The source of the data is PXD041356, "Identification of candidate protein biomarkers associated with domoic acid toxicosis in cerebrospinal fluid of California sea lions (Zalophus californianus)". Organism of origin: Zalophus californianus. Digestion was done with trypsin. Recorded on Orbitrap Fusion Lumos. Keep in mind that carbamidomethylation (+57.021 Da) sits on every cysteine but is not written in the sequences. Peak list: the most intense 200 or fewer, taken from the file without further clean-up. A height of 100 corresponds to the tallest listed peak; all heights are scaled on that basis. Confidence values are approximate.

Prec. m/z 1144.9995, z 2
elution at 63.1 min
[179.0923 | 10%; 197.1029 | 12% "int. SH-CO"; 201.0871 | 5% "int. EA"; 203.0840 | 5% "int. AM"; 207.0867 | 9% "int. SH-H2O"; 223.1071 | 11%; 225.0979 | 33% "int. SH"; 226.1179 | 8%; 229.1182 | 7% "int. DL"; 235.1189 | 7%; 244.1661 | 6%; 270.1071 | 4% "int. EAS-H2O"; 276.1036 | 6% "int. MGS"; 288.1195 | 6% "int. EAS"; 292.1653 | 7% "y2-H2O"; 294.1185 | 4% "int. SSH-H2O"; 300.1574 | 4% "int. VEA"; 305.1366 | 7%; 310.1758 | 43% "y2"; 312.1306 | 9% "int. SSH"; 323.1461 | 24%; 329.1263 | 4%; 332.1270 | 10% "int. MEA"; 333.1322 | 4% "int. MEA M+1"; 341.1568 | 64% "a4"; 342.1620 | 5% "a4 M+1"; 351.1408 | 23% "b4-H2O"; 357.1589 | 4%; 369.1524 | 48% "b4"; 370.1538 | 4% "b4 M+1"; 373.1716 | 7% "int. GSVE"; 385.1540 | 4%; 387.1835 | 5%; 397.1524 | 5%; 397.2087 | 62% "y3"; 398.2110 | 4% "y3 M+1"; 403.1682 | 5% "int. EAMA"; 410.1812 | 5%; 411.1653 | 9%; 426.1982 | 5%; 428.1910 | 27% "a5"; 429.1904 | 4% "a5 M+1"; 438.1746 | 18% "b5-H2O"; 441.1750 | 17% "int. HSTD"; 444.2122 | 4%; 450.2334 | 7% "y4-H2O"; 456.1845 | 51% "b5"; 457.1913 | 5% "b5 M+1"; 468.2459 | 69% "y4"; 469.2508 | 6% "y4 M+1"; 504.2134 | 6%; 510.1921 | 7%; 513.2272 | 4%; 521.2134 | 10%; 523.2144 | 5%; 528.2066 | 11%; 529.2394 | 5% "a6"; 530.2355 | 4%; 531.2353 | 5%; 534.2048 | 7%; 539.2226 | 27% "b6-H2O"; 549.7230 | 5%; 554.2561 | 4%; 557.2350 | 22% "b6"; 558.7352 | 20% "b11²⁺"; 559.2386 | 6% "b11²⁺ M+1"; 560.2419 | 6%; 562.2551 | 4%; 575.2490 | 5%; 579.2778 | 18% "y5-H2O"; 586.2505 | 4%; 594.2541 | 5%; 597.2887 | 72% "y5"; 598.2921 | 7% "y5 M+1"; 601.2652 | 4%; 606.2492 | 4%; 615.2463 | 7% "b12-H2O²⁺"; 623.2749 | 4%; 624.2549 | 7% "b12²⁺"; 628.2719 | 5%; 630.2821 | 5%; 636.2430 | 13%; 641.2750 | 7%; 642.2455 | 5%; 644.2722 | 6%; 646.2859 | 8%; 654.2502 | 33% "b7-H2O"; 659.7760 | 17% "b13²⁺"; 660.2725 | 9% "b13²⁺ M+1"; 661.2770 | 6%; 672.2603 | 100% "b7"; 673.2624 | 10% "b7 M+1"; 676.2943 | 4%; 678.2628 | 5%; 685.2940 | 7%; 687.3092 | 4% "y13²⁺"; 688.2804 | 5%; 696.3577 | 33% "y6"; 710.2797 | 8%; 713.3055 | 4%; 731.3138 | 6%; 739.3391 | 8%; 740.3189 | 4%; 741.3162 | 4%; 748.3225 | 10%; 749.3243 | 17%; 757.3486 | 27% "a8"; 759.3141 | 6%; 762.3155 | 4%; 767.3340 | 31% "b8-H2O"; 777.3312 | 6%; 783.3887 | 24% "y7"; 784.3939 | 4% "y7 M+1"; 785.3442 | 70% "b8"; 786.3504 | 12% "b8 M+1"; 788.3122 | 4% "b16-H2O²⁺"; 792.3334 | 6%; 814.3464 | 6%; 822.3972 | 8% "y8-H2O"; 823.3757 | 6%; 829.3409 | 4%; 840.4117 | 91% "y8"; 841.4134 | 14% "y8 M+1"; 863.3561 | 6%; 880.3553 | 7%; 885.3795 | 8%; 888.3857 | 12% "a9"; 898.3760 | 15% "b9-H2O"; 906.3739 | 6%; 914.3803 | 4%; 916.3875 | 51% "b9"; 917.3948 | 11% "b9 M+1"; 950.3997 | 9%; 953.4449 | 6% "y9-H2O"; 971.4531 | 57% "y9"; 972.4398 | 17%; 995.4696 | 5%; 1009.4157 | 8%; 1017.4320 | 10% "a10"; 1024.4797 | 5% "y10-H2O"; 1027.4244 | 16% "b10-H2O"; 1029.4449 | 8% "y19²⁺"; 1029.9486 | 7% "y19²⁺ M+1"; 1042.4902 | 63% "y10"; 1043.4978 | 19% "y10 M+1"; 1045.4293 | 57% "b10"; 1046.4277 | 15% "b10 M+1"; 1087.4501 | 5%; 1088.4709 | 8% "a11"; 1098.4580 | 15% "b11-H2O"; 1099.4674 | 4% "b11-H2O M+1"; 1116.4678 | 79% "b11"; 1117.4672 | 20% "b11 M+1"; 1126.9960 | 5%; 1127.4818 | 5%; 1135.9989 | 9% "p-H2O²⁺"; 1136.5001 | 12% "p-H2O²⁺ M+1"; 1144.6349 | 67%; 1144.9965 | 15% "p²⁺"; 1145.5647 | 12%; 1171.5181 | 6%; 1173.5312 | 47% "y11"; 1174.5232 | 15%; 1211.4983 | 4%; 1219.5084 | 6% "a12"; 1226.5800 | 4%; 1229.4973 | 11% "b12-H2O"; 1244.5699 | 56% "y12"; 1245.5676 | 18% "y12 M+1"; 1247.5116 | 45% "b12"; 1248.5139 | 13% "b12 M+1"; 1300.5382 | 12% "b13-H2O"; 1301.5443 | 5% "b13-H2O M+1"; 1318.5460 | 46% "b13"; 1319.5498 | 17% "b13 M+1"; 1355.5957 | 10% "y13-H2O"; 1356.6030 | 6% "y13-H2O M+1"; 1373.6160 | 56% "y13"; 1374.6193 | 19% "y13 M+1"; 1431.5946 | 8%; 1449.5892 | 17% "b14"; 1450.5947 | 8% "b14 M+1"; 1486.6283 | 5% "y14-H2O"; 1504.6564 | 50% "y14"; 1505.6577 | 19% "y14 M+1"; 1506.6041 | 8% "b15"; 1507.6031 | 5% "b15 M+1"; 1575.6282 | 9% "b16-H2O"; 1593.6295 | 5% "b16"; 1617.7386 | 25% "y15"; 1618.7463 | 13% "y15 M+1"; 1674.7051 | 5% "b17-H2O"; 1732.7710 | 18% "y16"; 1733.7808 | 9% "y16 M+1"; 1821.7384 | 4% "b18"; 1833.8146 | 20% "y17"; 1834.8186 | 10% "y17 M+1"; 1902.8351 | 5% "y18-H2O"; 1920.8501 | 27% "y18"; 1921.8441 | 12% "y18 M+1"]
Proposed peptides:
- GSSHSTDLMEAMAMGSVEASYK - 99%
Formula: C93H149N25O36S3; Calculated monoisotopic mass: 2287.9759 Da; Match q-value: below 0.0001; Observed mass: 2287.984 Da; Order taken from the database: G1-S3, Y21-K22